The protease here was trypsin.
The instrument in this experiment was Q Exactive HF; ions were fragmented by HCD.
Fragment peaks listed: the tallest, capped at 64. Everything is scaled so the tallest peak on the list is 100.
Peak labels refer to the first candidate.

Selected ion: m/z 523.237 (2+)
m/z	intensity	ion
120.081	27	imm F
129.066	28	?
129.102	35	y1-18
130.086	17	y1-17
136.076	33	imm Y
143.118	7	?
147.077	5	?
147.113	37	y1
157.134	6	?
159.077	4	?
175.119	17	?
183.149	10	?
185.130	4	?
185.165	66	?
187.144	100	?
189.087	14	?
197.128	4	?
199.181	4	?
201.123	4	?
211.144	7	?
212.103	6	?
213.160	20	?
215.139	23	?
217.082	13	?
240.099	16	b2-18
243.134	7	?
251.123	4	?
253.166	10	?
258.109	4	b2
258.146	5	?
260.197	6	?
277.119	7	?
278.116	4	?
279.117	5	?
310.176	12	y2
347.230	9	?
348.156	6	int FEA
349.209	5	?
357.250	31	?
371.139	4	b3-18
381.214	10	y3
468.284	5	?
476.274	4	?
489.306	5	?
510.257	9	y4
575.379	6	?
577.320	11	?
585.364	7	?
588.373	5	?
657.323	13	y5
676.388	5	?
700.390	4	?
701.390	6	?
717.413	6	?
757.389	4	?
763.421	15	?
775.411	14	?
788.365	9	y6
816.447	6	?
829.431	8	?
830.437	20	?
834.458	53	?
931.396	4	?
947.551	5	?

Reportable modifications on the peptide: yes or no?
No, there is none to report.

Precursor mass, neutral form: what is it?
By the relation M = (m/z − 1.00728) × 2, M is 1044.459 Da.

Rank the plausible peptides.
1. EQMFEAYK (0.99)
Probable second peptide in the scan: TLEDVEPIK [z=2] - b2 215.139, y2 260.197, y3 357.250, y5 585.364, y6 700.390, y7 829.431